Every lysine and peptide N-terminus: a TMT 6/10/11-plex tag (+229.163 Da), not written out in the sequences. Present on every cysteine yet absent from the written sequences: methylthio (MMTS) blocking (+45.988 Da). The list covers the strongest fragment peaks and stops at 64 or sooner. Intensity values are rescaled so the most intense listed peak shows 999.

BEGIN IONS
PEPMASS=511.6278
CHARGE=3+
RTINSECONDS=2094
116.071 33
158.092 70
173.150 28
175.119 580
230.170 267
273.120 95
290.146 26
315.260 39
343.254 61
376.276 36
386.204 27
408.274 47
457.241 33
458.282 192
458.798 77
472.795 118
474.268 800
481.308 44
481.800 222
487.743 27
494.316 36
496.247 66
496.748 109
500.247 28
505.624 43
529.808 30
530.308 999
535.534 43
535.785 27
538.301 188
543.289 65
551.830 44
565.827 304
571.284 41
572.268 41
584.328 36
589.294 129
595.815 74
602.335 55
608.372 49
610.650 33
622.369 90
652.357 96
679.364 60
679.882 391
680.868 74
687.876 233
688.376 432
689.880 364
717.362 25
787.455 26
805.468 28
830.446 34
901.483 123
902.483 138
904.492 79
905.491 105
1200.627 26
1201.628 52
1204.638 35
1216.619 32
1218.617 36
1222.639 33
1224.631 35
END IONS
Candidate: LDKEN(+0.98)AIDR - low, 50%; or LDKEN(+0.98)ALDR - low, 50%
Leucine and isoleucine cannot be told apart here.
Neutral mass: 1531.862 Da
Annotation for the first candidate: 530.308 [b5++], 474.268 [y4], 175.119 [y1], 679.882 [b8++], 565.827 [b6++], 230.170 [cleaved tag], 458.282 [b2], 538.301 [y7++], 589.294 [y5], 472.795 [b4++], 273.120 [y2-NH3], 622.369 [b7++], 595.815 [y8++], 158.092 [y1-NH3], 343.254 [b1], 602.335 [int. DKE], 408.274 [b3++], 505.624 [parent-H2O+++], 572.268 [y5-NH3], 571.284 [y5-H2O], 315.260 [a1], 584.328 [int. DKE-H2O], 457.241 [y4-NH3], 386.204 [y3-NH3], 290.146 [y2], 717.362 [int. DKEN(+0.98)]

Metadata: Organism: Mus musculus. Recorded for this sample: strain: C57BL/6J; material: quadriceps muscle; extract: TiO2 phosphopeptide enrichment (acetyl-lysine flow-through); sex: male; mixed groups: young, aged, aged + Corylin, pooled reference. Digest: trypsin. MS instrument: Orbitrap Fusion Lumos.